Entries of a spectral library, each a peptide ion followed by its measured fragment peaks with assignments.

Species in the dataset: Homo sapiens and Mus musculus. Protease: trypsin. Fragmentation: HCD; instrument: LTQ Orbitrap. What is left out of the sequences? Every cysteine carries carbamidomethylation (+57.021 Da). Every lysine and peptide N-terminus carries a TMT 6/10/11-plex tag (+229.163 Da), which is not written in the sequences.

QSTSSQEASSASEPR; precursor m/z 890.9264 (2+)
-----
#1 272.171;100 y(2)
#2 230.170;43 cleaved tag
#3 255.145;36 y(2)-NH3
#4 358.229;28 b(1)
#5 175.119;26 y(1)
#6 330.234;21 a(1)
#7 977.473;20 b(7)
#8 1625.731;18
#9 848.431;16 b(6)
#10 633.340;15 b(4)
#11 804.384;15 y(8)
#12 1423.626;14 y(14)
#13 445.261;14 b(2)
#14 546.308;11 b(3)
#15 720.372;11 b(5)
#16 1048.510;10 b(8)
#17 1235.548;8 y(12)
#18 158.092;8 y(1)-NH3
#19 173.149;7
#20 140.082;7
#21 186.153;7
#22 1624.723;7
#23 1608.712;6
#24 247.196;6
#25 489.240;6
#26 1148.517;6 y(11)
#27 1336.595;6 y(13)
#28 417.266;6 a(2)
#29 949.478;6 a(7)
#30 820.435;6 a(6)
#31 1135.542;6 b(9)
#32 212.139;5
#33 733.347;5 y(7)
#34 702.362;5 b(5)-H2O
#35 258.108;5 internal QE
#36 881.924;5 p-H2O²⁺
#37 518.314;5 a(3)
#38 737.399;5
#39 933.427;5 y(9)
#40 692.377;4 a(5)
#41 646.315;4 y(6)
#42 228.098;4
#43 559.282;4 y(5)
#44 1607.718;4
#45 254.161;4 y(2)-H2O
#46 1622.722;4
#47 605.346;4 a(4)
#48 1551.686;4
#49 615.330;4 b(4)-H2O
#50 216.098;4 internal SQ
#51 488.246;4 y(4)
#52 1061.485;4 y(10)
#53 1204.563;3 b(10)-H2O
#54 1222.575;3 b(10)
#55 366.177;3
#56 115.087;3
#57 830.419;3 b(6)-H2O
#58 345.140;3 internal SQE
#59 1509.685;3 b(13)
#60 1293.609;3 b(11)
#61 528.298;3 b(3)-H2O
#62 1405.615;3 y(14)-H2O
#63 112.087;3 immonium R-NH3
#64 1380.641;3 b(12)
-----
Estimated confidence: confident, 99%

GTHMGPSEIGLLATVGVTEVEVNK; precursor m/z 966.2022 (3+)
-----
#1 598.799;100 b(10)²⁺
#2 230.170;52 cleaved tag
#3 513.747;46 b(8)²⁺
#4 376.276;34 y(1)
#5 655.341;33 b(11)²⁺
#6 525.298;32 b(3)
#7 504.741;27 b(8)-H2O²⁺
#8 490.318;26 y(2)
#9 570.289;23 b(9)²⁺
#10 713.359;23 b(5)
#11 589.387;20 y(3)
#12 718.429;19 y(4)
#13 499.749;18
#14 357.183;15 b(5)²⁺
#15 440.220;15 b(7)-H2O²⁺
#16 1203.676;14 y(9)
#17 817.497;14 y(5)
#18 1047.587;14 y(7)
#19 589.794;14 b(10)-H2O²⁺
#20 641.845;12
#21 449.226;12 b(7)²⁺
#22 641.344;12
#23 1026.487;11 b(8)
#24 556.292;11
#25 1196.591;10 b(10)
#26 712.384;10 b(12)²⁺ isotope
#27 178.347;9
#28 789.421;8 b(14)-H2O²⁺ isotope
#29 711.883;8 b(12)²⁺
#30 946.540;7 y(6)
#31 505.318;7
#32 1309.674;7 b(11)
#33 628.343;7
#34 231.097;7 internal TE
#35 497.303;6 a(3)
#36 388.239;6 b(2)
#37 405.710;6 b(6)²⁺
#38 490.744;6
#39 201.123;5 internal TV
#40 1139.572;5 b(9)
#41 948.520;5
#42 998.492;5 a(8)
#43 561.283;5 b(9)-H2O²⁺
#44 788.921;5 b(14)-H2O²⁺
#45 1281.679;5 a(11)
#46 435.228;5
#47 643.397;4
#48 258.144;4 internal TVG
#49 473.292;4 y(2)-NH3
#50 747.401;4 b(13)²⁺
#51 120.081;4
#52 1146.655;4 y(8)
#53 618.402;4
#54 312.155;3 internal SEI-H2O
#55 369.176;3
#56 705.433;3
#57 110.071;3 immonium H
#58 249.155;3
#59 646.336;3 b(11)-H2O²⁺
#60 547.285;3
#61 185.092;3 internal PS
#62 229.118;3 internal EV
#63 330.165;3 internal SEI
#64 183.112;3 internal TV-H2O
-----
Estimated confidence: confident, 99%

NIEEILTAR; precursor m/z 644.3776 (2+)
-----
#1 715.382;100 b(4)
#2 230.170;85 cleaved tag
#3 1129.620;68
#4 828.466;66 b(5)
#5 175.119;55 y(1)
#6 376.276;45
#7 1133.626;39
#8 136.076;33
#9 344.214;29 b(1)
#10 586.340;27 b(3)
#11 178.348;26
#12 573.371;25 y(5)
#13 941.550;24 b(6)
#14 440.772;21
#15 944.540;21 y(8)
#16 831.455;20 y(7)
#17 414.291;20
#18 1132.629;20
#19 1058.583;19
#20 702.413;18 y(6)
#21 543.334;18
#22 633.322;18
#23 457.298;17 b(2)
#24 120.081;17
#25 947.452;17
#26 659.392;17
#27 946.449;16
#28 657.377;16
#29 817.444;16
#30 603.403;15
#31 746.406;15
#32 1112.594;14
#33 489.360;14
#34 158.092;13 y(1)-NH3
#35 687.388;13 a(4)
#36 476.290;13
#37 440.270;12 b(2)-NH3
#38 622.363;12
#39 229.129;12 y(2)-NH3
#40 726.399;12
#41 635.863;11 p-NH3²⁺
#42 800.472;11 a(5)
#43 433.297;10
#44 301.207;10
#45 330.177;10 y(3)-NH3
#46 429.303;9 a(2)
#47 316.218;9 a(1)
#48 246.156;9 y(2)
#49 750.471;9
#50 918.455;9
#51 635.372;8 p-H2O²⁺
#52 1024.588;8 b(7)-H2O
#53 372.176;8 internal IEE
#54 596.861;8
#55 460.288;8 y(4)
#56 523.344;8
#57 575.378;7
#58 625.394;7
#59 1115.605;7
#60 1042.598;7 b(7)
#61 110.071;6
#62 173.092;6 internal TA
#63 188.159;6
#64 273.212;6
-----
Estimated confidence: confident, 99%

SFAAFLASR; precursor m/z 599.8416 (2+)
-----
#1 753.411;100 b(5)
#2 606.344;96 b(4)
#3 1041.549;74
#4 230.170;70 cleaved tag
#5 175.119;55 y(1)
#6 1040.549;48
#7 120.081;38 immonium F
#8 866.495;35 b(6)
#9 535.307;32 b(3)
#10 969.512;29
#11 882.480;27 y(8)
#12 317.202;21 b(1)
#13 198.076;21
#14 590.836;20 p-H2O²⁺
#15 735.413;19 y(7)
#16 245.124;19 y(2)-NH3
#17 725.417;19 a(5)
#18 158.092;18 y(1)-NH3
#19 464.270;18 b(2)
#20 376.275;17
#21 937.532;13 b(7)
#22 289.207;12 a(1)
#23 316.161;12 y(3)-NH3
#24 664.376;11 y(6)
#25 821.471;11
#26 572.323;10
#27 110.071;10
#28 178.348;10
#29 290.149;10 internal FAA
#30 1023.531;10
#31 136.076;9
#32 170.081;9
#33 248.180;9
#34 626.442;9
#35 188.159;8
#36 593.340;8 y(5)
#37 436.275;8 a(2)
#38 578.349;7 a(4)
#39 846.526;7
#40 1026.538;7
#41 262.150;7 y(2)
#42 228.097;7
#43 513.359;7
#44 446.272;7 y(4)
#45 507.312;7 a(3)
#46 219.112;6 internal FA
#47 333.188;6 y(3)
#48 429.245;6 y(4)-NH3
#49 400.276;5
#50 820.968;5
#51 1073.675;5
#52 173.149;5
#53 332.196;5 internal AFL
#54 775.363;5
#55 116.070;5
#56 186.153;5
#57 584.836;5
#58 838.501;5 a(6)
#59 112.087;4 immonium R-NH3
#60 115.086;4
#61 359.171;4
#62 471.313;4
#63 261.159;4 internal FL
#64 1022.538;4
-----
Estimated confidence: confident, 99%